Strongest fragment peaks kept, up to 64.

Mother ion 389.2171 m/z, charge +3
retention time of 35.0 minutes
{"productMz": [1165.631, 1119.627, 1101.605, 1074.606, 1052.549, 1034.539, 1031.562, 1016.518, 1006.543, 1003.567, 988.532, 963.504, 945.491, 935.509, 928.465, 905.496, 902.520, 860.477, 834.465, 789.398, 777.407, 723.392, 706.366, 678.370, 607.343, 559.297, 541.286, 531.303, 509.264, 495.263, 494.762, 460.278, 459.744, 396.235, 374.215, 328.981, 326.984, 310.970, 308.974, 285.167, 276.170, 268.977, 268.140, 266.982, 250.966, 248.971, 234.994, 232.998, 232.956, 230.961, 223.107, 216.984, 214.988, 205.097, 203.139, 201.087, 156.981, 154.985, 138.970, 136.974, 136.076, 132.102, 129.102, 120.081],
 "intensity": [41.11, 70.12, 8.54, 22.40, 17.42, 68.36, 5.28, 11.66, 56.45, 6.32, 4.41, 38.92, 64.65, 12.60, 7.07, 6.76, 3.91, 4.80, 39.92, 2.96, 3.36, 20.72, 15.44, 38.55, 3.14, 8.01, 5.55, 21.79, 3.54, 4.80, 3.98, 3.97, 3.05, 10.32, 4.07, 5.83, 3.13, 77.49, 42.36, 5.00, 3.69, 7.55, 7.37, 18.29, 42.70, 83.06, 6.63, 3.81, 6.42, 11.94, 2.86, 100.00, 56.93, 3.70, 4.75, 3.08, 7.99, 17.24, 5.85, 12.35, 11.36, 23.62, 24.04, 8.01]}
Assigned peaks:
1034.539 → b8
945.491 → b7-H2O
1006.543 → a8
1165.631 → p
834.465 → b6
963.504 → b7
678.370 → a5
132.102 → y1
531.303 → a4
706.366 → b5
935.509 → a7
136.076 → imm Y
396.235 → b3
120.081 → imm F
559.297 → b4
268.140 → b2
541.286 → b4-H2O
203.139 → y2
460.278 → y4
509.264 → b8-NH3^2
607.343 → y5
Suggested sequence: (pyro)-QRKYFKEAL (99%)
PTMs: cyclisation to pyroglutamate on the N-terminus; Molecular formula: C55H84N14O14; Theoretical neutral mass: 1164.6291 Da; Error: +0.3 ppm; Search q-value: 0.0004; Measured neutral mass: 1164.629 Da; Stretches of unproven order: Q1-R2

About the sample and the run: Sample: Homo sapiens. The study asks whether proteasome-catalyzed peptide cis-splicing generates HLA class I-bound HIV-1 epitopes on infected cells. HLA-I peptides were immunoprecipitated from HIV-1-infected and uninfected human cell lines (C8166 T cells and CD4.221 single HLA allele transfectants) and sequenced de novo by LC-MS/MS to find spliced viral peptides. Experimental condition: strain: C8166; material: T cell line cells; treatment: uninfected; extract: HLA class I-bound peptides (W6/32 immunoprecipitation). Peptides analyzed as is, no protease digest. Tandem mass spectra were obtained on Orbitrap Fusion Lumos.